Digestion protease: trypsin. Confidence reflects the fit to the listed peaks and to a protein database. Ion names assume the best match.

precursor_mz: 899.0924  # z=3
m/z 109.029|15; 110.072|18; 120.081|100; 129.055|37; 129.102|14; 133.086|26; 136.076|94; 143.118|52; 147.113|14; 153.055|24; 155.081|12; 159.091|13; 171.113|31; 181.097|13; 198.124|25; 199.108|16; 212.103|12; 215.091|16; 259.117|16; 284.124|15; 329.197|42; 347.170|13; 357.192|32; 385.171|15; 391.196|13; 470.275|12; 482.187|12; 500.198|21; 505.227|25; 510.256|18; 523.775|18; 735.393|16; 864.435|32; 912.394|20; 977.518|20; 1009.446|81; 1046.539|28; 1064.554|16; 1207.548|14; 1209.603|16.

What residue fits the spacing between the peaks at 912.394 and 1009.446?
That is a gap of 97.052, so it matches proline (P) (residue mass 97.053).

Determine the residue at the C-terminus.
K = lysine.

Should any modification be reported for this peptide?
Yes. To report: carbamidomethylation on the N-terminus.

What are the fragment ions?
mz,ion
147.11,y(1)
510.26,y(4)
912.39,y(8)
1009.45,y(9)
505.23,y(9)++
1207.55,y(11)
171.11,b(1)
357.19,b(2)
470.28,b(3)
735.39,b(5)
864.44,b(6)
977.52,b(7)
1064.55,b(8)
129.10,y(1)-H2O
1046.54,b(8)-H2O
523.78,b(8)-H2O++
1209.60,b(9)-H2O
143.12,a(1)
329.20,a(2)
155.08,int(PG)
181.10,int(PT-H2O)
199.11,int(PT)
212.10,int(NP)
284.12,int(PGE)
385.17,int(TPGE)
500.20,int(PGETD)
110.07,H immonium
120.08,F immonium
136.08,Y immonium
159.09,W immonium

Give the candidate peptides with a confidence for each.
[Carbamidomethyl]-LWLQHELSYFNPTPGETDAYEK - 0.90